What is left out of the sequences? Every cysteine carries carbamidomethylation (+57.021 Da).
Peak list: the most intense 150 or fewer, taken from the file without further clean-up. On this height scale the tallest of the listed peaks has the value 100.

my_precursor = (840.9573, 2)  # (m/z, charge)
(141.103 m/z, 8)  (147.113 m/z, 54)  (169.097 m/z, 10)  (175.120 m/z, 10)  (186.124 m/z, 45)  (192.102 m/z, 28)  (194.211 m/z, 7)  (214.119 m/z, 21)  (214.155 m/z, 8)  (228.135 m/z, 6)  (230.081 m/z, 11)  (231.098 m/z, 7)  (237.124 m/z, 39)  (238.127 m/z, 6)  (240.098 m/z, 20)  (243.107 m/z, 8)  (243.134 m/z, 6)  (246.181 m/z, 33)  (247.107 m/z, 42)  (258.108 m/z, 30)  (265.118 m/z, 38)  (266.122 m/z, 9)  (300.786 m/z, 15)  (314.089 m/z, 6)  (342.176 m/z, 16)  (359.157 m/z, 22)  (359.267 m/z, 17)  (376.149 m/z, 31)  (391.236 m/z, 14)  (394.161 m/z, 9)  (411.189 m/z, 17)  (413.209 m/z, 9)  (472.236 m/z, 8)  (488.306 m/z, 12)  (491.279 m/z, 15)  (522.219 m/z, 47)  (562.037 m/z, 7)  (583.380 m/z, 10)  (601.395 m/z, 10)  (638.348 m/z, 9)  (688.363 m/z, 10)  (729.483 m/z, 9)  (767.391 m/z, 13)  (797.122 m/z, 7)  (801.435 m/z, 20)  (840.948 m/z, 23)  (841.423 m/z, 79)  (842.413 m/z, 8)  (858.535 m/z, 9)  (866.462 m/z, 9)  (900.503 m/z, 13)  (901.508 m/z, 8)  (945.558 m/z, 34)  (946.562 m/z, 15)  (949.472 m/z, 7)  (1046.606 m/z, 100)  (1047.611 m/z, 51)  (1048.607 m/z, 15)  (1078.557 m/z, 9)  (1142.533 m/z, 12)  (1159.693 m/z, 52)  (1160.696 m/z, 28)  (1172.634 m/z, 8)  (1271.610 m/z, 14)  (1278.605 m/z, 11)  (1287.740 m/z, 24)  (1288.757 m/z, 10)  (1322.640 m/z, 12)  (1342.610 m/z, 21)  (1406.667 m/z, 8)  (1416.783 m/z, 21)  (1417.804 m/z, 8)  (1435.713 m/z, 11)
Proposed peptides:
1. YTEQITSEKLELVK (secure, 99%)
Mods: none
Elemental formula: C75H125N17O26
Calculated mass: 1679.8982 Da
Mass error: +1.1 ppm
Backbone bonds with an ion: 12 of 13
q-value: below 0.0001
Protein: NADH dehydrogenase [ubiquinone] 1 alpha subcomplex subunit 5 (Ndufa5, Q63362)
Location: 47-60
Taxon: Rattus norvegicus
Precursor neutral mass: 1679.900 Da
Fragment ions: 147.11 [y1+ +K] | 246.18 [y2+ +V] | 359.27 [y3+ +L] | 488.31 [y4+ +E] | 601.40 [y5+ +L] | 729.48 [y6+ +K] | 858.54 [y7+ +E] | 945.56 [y8+ +S] | 1046.61 [y9+ +T] | 1159.69 [y10+ +I] | 1287.74 [y11+ +Q] | 1416.78 [y12+ +E] | 265.12 [b2+ +YT] | 394.16 [b3+ +E] | 522.22 [b4+ +Q] | 1322.64 [b11+] | 1435.71 [b12+ +L] | 583.38 [y5-H2O+] | 247.11 [b2-H2O+] | 376.15 [b3-H2O+] | 237.12 [a2+] | 231.10 [internal TE] | 240.10 [internal EQ-H2O] | 243.13 [internal LE] | 258.11 [internal EQ] | 359.16 [internal TEQ] | 472.24 [internal TEQI] | 238.13 [a2+ isotope] | 266.12 [b2+ isotope] | 946.56 [y8+ isotope] | 1047.61 [y9+ isotope] | 1048.61 [y9+ 2nd isotope] | 1160.70 [y10+ isotope]

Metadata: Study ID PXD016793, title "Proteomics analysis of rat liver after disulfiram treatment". organism=Rattus norvegicus. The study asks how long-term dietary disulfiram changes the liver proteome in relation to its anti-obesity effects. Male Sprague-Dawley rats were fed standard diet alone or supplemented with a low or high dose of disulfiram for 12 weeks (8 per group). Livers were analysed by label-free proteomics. Conditions of this sample: strain: Sprague-Dawley; material: liver; treatment: disulfiram; dose: 100 mg/kg body weight; medium: standard diet; time: 12 weeks. Cleaved with trypsin. Tandem mass spectra were obtained on Q Exactive by means of HCD fragmentation.